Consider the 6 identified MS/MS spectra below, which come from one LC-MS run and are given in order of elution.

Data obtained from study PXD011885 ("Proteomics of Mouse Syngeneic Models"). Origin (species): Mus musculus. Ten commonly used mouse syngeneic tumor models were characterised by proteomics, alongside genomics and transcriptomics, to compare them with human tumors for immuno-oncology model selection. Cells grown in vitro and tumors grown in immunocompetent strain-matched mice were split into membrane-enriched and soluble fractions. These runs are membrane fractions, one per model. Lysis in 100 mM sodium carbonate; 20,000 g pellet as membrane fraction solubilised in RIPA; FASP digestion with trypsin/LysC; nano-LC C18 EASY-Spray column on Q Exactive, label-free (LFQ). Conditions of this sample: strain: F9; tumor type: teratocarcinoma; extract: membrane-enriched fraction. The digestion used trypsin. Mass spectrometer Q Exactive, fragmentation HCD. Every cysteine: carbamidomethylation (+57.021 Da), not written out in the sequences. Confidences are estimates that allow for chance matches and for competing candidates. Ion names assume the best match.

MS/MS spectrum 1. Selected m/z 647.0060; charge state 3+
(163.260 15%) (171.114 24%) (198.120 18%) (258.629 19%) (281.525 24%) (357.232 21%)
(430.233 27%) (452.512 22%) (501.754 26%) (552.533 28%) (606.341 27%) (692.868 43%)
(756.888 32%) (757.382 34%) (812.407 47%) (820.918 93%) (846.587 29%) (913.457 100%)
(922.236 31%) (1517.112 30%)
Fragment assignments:
- 430.233: y4
- 606.341: y11^2+
- 756.888: y14^2+ +EGD
- 820.918: y15^2+ +Q
- 913.457: y17^2+ +GQ
- 171.114: b2 +IG
- 812.407: y15-17^2+
Potential peptides:
  IGQQEGDAISERPKPGEK | highly likely, 90%

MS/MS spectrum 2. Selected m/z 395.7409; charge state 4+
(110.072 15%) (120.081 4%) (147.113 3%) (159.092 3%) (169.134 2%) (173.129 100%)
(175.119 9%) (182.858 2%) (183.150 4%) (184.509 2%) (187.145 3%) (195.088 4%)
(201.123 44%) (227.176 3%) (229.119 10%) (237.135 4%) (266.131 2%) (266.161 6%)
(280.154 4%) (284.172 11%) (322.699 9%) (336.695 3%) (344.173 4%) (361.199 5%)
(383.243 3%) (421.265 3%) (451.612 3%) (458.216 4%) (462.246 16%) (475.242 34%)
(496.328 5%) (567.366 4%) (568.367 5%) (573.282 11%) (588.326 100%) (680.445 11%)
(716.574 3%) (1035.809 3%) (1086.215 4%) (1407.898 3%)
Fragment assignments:
- 147.113: y1 +K
- 284.172: y2 +H
- 383.243: y3 +V
- 496.328: y4 +L
- 567.366: y5 +A
- 680.445: y6 +L
- 229.119: b2 +VE
- 266.161: y2-18
- 201.123: a2
- 462.246: PVGHA internal
- 110.072: H immonium
Potential peptides:
  VEPVGHAPLLALVHK | almost certain, 99%

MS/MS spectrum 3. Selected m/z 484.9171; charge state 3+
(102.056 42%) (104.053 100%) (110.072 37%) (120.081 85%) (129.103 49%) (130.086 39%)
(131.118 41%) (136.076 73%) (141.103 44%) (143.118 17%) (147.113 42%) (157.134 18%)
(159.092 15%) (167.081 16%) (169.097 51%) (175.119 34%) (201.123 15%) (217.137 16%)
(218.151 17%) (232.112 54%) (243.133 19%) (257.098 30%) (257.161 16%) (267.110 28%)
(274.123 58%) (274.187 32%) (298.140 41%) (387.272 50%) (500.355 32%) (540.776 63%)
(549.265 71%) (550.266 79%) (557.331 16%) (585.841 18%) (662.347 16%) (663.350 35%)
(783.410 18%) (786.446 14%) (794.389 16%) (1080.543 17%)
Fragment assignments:
- 147.113: y1 +K
- 218.151: y2 +A
- 783.410: y6
- 1080.543: y9 +PAE
- 540.776: y9^2+
- 274.123: b2 +LC
- 129.103: y1-18
- 130.086: y1-17
- 201.123: y2-17
- 298.140: PAE internal
- 102.056: E immonium
- 110.072: H immonium
- 159.092: W immonium
Potential peptides:
  LCVPAEWIHEAK | highly likely, 90%

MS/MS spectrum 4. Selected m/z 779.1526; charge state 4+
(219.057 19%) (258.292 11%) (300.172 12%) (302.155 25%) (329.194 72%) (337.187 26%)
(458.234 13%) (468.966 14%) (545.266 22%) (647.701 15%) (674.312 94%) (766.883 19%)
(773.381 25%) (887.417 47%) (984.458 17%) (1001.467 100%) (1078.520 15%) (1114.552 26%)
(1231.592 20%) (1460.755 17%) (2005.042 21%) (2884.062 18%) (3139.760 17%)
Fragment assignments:
- 329.194: y3 +PGR
- 458.234: y4 +E
- 545.266: y5 +S
- 674.312: y6 +E
- 773.381: y7 +V
- 887.417: y8 +N
- 1001.467: y9 +N
- 1114.552: y10 +I
- 302.155: b3 +MAV
- 766.883: b16^2+
Potential peptides:
  MAVAAQEGDAHPLGALPVGTLINNVESEPGR | highly likely, 90%

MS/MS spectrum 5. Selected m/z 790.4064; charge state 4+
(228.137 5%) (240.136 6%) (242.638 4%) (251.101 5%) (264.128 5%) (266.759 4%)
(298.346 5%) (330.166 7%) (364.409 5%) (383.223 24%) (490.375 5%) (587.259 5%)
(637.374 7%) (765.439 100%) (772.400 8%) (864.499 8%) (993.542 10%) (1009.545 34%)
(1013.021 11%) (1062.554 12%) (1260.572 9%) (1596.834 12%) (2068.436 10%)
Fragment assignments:
- 242.638: y4^2+
- 765.439: y7 +PLA
- 383.223: y7^2+
- 864.499: y8 +V
- 993.542: y9 +E
- 1596.834: y14
- 1013.021: y18^2+
- 1062.554: y19^2+ +V
- 330.166: b3 +TVE
- 228.137: VQ internal
Potential peptides:
  TVESYVQEVVGQDKPVFMEEVPLAHTAR | highly likely, 90%

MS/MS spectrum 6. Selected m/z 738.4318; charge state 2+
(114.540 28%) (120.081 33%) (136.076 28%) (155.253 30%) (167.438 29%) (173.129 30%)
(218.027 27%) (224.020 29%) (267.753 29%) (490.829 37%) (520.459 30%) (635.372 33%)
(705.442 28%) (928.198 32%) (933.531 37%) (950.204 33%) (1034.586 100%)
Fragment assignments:
- 635.372: y5
- 933.531: y8 +LNA
- 1034.586: y9 +T
- 173.129: a2
- 120.081: F immonium
Potential peptides:
  LSLQTLNADIFLK | highly likely, 90%